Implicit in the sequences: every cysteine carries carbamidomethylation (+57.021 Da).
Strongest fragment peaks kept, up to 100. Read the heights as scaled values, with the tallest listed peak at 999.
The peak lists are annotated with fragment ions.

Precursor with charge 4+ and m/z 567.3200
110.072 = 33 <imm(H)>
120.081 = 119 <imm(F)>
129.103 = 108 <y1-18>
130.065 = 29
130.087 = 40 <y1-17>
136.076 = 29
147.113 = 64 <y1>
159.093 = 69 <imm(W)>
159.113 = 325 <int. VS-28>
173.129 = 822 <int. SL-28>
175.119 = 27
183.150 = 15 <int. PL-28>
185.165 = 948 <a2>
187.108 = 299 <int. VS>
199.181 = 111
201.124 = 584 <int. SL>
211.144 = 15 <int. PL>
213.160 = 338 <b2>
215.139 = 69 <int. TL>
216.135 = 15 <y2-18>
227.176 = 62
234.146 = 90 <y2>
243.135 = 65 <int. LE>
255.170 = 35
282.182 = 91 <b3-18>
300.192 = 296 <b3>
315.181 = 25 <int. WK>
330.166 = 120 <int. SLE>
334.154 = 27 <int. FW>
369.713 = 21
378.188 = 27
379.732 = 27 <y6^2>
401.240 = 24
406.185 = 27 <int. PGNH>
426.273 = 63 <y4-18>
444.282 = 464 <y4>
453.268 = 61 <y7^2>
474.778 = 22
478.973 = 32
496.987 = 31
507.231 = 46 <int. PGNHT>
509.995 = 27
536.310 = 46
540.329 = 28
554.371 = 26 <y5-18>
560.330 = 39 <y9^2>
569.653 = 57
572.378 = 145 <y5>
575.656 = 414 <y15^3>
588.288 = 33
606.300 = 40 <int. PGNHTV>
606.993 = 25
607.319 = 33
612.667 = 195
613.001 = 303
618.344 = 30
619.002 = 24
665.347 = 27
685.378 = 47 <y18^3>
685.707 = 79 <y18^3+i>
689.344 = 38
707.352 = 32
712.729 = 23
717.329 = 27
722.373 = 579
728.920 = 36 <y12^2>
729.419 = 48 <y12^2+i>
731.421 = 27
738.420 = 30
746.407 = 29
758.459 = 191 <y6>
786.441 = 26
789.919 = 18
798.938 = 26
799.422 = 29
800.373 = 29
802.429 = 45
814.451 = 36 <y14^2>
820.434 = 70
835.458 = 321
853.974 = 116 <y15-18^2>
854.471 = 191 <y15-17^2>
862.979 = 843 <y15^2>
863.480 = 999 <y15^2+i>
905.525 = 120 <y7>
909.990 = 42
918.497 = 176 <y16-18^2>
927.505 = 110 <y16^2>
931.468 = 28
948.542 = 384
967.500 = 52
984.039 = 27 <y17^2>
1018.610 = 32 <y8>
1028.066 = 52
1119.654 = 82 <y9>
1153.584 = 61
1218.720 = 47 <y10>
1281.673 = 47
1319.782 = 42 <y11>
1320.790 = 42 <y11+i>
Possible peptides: {"IVSLEPGNHTVTLFWKPLSK": "99%"}
Modified residues: none; Intensity explained: 74%; Cleavages seen: 16 of 19; Observed mass: 2265.251 Da; Order taken from the database: I1-V2, G7-N8, P17-L18

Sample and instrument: Origin (species): Homo sapiens. Proteolysis: trypsin. Fragmentation method: HCD.